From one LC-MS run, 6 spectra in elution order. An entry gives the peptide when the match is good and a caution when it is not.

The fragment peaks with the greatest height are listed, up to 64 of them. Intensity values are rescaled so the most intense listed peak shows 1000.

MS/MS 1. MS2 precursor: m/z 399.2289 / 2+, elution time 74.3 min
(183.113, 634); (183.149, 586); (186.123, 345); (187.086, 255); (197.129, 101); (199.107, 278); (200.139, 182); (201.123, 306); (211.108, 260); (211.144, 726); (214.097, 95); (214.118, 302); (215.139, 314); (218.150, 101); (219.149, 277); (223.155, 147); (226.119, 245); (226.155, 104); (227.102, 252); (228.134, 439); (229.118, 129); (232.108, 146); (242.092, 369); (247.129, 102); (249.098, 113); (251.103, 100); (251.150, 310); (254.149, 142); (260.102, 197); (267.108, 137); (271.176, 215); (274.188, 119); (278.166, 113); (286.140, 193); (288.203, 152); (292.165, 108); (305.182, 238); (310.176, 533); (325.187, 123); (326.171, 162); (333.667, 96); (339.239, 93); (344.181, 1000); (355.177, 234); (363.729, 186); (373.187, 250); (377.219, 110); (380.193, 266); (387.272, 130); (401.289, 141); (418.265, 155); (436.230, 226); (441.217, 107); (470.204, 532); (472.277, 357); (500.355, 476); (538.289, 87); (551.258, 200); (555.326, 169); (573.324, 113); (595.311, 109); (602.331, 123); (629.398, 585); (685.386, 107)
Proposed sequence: LEHLSAK
Confidence: moderate
Other candidates: none
Fragment assignments: 215.139 a2, 201.123 y2-NH3, 380.193 b3, 305.182 y3, 200.139 y2-H2O, 555.326 y5, 418.265 y4, 278.166 y5++, 218.150 y2

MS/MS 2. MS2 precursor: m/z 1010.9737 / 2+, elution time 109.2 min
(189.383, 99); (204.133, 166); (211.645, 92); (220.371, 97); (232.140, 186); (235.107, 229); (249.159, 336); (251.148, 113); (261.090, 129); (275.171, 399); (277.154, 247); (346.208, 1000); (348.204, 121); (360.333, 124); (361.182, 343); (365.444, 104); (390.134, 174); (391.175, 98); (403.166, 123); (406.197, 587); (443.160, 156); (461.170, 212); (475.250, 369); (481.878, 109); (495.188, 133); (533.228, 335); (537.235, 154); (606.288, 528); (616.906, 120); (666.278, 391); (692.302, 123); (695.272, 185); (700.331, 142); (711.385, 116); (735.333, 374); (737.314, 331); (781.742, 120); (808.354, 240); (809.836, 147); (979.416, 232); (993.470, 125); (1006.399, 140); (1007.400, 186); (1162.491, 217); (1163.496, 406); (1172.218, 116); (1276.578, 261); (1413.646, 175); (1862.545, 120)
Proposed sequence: YAYPLHLGVTEAGDGDEGR picked at isotope +1
Confidence: moderate
Other candidates: none
Fragment assignments: 1163.496 y12 iso1, 361.182 y3, 533.228 y5, 235.107 b2, 1162.491 y12, 232.140 y2, 1007.400 y10 iso1, 1006.399 y10, 495.188 y10-NH3++

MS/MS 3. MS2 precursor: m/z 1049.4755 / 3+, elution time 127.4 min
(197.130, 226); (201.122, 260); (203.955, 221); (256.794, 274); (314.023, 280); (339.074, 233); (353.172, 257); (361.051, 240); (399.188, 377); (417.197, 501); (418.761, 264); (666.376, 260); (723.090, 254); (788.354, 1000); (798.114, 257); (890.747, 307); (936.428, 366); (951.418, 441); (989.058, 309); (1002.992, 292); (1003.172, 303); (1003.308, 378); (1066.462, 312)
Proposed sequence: VTDTVPVAGMENTAFAM(+15.99)TEVNYPSGENER picked at isotope +1
Confidence: low
Other candidates: VTDTVPVAGM(+15.99)ENTAFAMTEVNYPSGENER picked at isotope +1, very low
Localization is not certain.
Fragment assignments (top candidate): 788.354 y7, 417.197 b4, 951.418 y8, 399.188 b4-H2O, 201.122 b2

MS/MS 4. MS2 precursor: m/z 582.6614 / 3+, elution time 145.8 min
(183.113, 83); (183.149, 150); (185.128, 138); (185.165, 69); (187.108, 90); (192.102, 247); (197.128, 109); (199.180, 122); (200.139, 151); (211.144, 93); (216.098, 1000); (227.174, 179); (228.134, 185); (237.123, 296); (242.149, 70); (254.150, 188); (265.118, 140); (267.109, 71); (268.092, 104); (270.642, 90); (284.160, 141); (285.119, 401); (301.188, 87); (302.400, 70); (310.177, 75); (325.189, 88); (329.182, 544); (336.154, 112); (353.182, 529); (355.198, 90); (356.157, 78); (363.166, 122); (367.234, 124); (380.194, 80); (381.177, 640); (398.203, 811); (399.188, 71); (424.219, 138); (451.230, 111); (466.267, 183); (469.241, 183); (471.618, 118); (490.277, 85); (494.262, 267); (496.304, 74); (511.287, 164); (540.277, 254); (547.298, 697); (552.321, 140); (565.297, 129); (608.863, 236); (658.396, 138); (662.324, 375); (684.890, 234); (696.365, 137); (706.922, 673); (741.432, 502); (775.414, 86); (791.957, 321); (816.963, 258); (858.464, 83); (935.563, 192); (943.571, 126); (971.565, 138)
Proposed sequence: YTILRPGGLLN(+0.98)GPAFR
Confidence: high
Other candidates: none
PTMs: deamidation on N11
Fragment assignments: 547.298 y5, 741.432 y14++, 662.324 y6, 791.957 y15++, 237.123 a2, 684.890 y13++, 228.134 int(GGL), 265.118 b2, 971.565 b9, 943.571 a9, 325.189 int(PGGL), 775.414 y7, 490.277 y4

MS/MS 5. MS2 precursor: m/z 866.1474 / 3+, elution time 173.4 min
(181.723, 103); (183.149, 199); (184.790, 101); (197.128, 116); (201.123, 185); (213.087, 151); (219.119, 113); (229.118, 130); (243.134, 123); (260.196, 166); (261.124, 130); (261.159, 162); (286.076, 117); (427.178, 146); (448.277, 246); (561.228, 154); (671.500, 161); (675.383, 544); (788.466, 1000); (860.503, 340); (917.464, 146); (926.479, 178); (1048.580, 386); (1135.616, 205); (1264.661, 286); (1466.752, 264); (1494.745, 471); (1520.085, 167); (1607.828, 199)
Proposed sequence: IYRIEIPYSETEIKDAIISTIK picked at isotope +1
Confidence: high
Other candidates: none
PTMs: none
Fragment assignments: 788.466 b6, 675.383 b5, 1494.745 b12, 1048.580 b8, 860.503 y8, 1264.661 b10, 1466.752 a12, 448.277 y4, 1135.616 b9, 1607.828 b13, 201.123 int(IS), 260.196 y2, 917.464 b15-NH3++, 261.124 int(PY), 243.134 int(IE)

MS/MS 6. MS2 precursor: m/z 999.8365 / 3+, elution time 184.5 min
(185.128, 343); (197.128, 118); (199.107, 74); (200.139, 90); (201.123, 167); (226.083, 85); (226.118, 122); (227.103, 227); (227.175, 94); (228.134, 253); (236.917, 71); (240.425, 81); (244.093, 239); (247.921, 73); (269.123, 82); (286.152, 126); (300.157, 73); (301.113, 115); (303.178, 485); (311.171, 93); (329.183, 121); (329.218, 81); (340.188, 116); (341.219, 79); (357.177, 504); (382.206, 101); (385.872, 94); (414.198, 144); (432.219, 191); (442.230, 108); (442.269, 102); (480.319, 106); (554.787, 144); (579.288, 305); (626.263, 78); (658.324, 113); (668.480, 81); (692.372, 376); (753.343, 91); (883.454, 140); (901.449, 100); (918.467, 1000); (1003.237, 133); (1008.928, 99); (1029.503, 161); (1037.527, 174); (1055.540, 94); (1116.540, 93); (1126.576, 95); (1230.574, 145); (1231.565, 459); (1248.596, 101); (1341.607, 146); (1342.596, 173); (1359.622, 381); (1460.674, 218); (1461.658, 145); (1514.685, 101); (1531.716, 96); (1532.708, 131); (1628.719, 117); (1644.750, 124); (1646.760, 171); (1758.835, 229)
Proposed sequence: LAGDIGENLATAILNATQN(-17.03)SEPEIFEQR
Confidence: very low
Other candidates: none
Fragment assignments: 918.467 y7, 357.177 b4, 303.178 y2, 1231.565 y10, 1359.622 y11, 692.372 y5, 185.128 b2, 579.288 y4, 228.134 int(NL), 244.093 int(EN), 1758.835 y15, 227.103 int(EP), 1460.674 y12, 432.219 y3, 1037.527 b11-H2O, 1342.596 y11-NH3, 1029.503 y8-H2O, 1341.607 y11-H2O, 414.198 int(IGEN), 883.454 b9, 1532.708 y13 iso1, 286.152 y2-NH3, 329.183 a4, 1628.719 y14-NH3, 340.188 int(PEI), 301.113 int(GEN), 1514.685 y13-NH3, 901.449 y7-NH3, 1531.716 y13, 1126.576 b12, 227.175 int(IL), 1055.540 b11, 1116.540 y9-H2O, 753.343 b8-NH3, 200.139 int(NL-CO), 226.083 int(QN(-17.03)), 341.219 int(ILN), 199.107 int(EP-CO), 300.157 int(IGE)

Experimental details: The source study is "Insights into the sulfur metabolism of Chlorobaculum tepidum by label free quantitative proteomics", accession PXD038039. Species sampled: Chlorobaculum tepidum TLS. Sample conditions: material: whole cell lysate; time: 40 hours post incubation. The protease used was trypsin. Fragmentation was carried out by HCD.